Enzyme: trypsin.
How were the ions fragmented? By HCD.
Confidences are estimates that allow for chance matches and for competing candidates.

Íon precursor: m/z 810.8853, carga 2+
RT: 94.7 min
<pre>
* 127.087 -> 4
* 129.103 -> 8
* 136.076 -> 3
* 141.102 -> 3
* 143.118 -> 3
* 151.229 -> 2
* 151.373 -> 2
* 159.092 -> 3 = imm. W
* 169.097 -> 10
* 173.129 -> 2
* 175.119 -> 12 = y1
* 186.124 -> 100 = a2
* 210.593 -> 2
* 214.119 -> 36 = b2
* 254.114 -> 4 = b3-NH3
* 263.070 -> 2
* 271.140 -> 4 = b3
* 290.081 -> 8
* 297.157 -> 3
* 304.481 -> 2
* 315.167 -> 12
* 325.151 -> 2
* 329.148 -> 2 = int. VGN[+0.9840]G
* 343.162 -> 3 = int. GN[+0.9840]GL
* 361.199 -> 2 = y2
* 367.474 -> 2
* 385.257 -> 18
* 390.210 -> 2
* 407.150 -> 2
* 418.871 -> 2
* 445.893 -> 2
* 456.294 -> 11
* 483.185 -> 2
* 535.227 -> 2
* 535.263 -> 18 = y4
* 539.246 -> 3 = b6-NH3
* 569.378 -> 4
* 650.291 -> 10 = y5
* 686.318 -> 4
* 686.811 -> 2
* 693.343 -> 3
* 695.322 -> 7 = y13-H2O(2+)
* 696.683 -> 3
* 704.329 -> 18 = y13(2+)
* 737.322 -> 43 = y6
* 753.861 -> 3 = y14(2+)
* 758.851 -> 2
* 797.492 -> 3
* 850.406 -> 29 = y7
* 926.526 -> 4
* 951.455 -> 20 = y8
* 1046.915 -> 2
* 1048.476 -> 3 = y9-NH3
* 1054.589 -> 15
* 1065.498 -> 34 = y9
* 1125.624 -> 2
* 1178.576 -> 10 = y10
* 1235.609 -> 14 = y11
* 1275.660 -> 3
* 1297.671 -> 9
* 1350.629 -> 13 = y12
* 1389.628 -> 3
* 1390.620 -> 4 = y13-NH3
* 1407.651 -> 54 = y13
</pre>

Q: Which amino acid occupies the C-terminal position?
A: Arginine (R).

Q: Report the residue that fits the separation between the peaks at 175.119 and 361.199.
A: A gap of 186.080 fits tryptophan (W), residue mass 186.079.

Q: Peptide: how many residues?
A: 15 residues.

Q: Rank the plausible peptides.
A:
#1 NVGN[+0.9840]GLNTLSDSSWR - almost certain, 99%